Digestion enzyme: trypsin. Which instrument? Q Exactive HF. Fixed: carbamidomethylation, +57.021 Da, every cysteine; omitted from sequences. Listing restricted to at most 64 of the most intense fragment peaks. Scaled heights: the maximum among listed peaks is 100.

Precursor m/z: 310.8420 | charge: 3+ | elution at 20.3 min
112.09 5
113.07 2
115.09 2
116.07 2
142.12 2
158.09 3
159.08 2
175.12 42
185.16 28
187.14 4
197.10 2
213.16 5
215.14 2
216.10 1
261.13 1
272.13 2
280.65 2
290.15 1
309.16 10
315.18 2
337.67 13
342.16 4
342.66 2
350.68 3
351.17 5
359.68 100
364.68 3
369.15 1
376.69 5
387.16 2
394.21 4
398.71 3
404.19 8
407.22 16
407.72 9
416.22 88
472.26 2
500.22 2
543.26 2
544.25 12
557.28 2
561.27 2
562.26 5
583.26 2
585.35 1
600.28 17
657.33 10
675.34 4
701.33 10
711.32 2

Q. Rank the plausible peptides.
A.
1) VLTGRNDR - high

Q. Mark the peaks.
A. immonium R-NH3 (112.09), y(1)-NH3 (158.09), int. TG (159.08), y(1) (175.12), a(2) (185.16), int. LT-CO (187.14), b(2) (213.16), int. LT (215.14), y(2)-H2O (272.13), y(4)++ (280.65), y(2) (290.15), y(5)++ (309.16), int. TGR (315.18), y(6)-H2O++ (350.68), y(6)-NH3++ (351.17), y(6)++ (359.68), y(3)-NH3 (387.16), y(3) (404.19), y(7)-H2O++ (407.22), y(7)-NH3++ (407.72), y(7)++ (416.22), y(4)-NH3 (543.26), y(5)-NH3 (600.28), y(6)-NH3 (701.33)

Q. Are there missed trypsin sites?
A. n = 1; after R5.

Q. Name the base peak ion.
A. Assignment for m/z 359.68: y(6)++, i.e. the last 6 residues (TGRNDR), charge 2+.

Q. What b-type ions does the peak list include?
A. b2.

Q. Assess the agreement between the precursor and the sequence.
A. -0.1 ppm, based on a calculated m/z of 310.8420.